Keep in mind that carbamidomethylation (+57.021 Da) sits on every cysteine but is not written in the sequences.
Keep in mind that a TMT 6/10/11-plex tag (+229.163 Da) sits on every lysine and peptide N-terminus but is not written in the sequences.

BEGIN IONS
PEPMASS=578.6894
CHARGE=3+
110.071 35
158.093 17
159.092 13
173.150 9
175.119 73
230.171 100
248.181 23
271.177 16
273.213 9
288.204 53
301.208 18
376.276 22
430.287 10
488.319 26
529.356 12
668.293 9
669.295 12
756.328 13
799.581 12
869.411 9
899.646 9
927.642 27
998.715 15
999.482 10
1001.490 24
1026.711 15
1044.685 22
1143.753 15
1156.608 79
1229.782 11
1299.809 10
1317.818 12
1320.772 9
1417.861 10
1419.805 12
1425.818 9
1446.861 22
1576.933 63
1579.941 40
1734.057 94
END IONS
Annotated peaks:
m/z 158.093: y1-NH3
m/z 175.119: y1
m/z 230.171: tag ion
m/z 271.177: y2-NH3
m/z 273.213: a1
m/z 288.204: y2
m/z 301.208: b1
m/z 1044.685: b6
m/z 1143.753: b7
m/z 1299.809: b9-H2O
m/z 1317.818: b9
m/z 1320.772: y10
m/z 1446.861: b10
m/z 1734.057: precursor
Matches:
#1 AITKTAVSSELR: 0.99
Mods: only the fixed ones
Elemental formula: C70[13C]8H138N18[15N]2O23
Theoretical neutral mass: 1733.0453 Da
Precursor mass error: +0.6 ppm
Cleavages seen: 7 of 11
Protein: UDP-glucose:glycoprotein glucosyltransferase 1 (UGGT1, Q9NYU2)

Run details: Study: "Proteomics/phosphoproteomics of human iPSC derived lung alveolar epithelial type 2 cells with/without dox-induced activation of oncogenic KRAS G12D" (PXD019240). Sample from Homo sapiens. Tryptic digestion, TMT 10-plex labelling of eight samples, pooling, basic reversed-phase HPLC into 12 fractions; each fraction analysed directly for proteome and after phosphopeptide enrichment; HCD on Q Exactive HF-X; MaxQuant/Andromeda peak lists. Recorded for this sample: strain: iPSC line with NKX2-1 GFP and SFTPC tdTomato reporters; material: iPSC-derived alveolar epithelial type 2 cells; genotype: doxycycline-inducible KRAS G12D in AAVS1; extract: whole proteome; tmt mix: doxycycline vs vehicle. The digestion used trypsin. The instrument used was Q Exactive HF-X. Note that fragments of known charge are reported as if singly charged.